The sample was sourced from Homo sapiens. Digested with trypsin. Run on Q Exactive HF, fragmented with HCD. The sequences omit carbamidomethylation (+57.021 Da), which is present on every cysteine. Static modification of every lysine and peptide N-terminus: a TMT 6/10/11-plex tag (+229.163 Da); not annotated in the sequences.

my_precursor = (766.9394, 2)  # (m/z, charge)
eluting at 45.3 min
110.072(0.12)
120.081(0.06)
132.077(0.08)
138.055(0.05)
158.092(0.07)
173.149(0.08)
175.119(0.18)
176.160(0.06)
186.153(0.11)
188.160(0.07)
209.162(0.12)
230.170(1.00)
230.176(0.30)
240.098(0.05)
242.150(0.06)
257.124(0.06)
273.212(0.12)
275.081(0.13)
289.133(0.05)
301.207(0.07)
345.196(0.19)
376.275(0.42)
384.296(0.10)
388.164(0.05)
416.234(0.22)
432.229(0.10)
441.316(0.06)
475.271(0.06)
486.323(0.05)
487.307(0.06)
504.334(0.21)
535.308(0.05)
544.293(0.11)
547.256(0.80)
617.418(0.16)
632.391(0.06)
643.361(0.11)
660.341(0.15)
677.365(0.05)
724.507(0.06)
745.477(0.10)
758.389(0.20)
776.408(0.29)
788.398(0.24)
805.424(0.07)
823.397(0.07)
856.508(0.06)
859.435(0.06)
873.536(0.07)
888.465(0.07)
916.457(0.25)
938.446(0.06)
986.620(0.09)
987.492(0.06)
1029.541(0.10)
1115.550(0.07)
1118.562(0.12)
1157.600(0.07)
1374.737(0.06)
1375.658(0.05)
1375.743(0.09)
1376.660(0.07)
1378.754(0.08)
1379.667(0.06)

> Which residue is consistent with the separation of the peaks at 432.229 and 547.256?
Gap: 115.027 | Match: aspartate (D) | Residue mass: 115.027

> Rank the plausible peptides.
DSDIQQLQK
P(correct): 99%
Could also be: none

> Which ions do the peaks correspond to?
y1 at 376.28, y2 at 504.33, y3 at 617.42, y4 at 745.48, y5 at 873.54, y6 at 986.62, b1 at 345.20, b2 at 432.23, b3 at 547.26, b4 at 660.34, b5 at 788.40, b6 at 916.46, b7 at 1029.54, b8 at 1157.60, y2-H2O at 486.32, y2-NH3 at 487.31, y5-NH3 at 856.51, a6 at 888.47, whole tag at 230.17
Probable co-eluting peptide: ADQVDTQQLMR (2+, m/z 767.40): y1 at 175.12, b2 at 416.23, b3 at 544.29, b4 at 643.36, b5 at 758.39, y6 at 776.41, b6 at 859.44, b7 at 987.49, b8 at 1115.55, y9 at 1118.56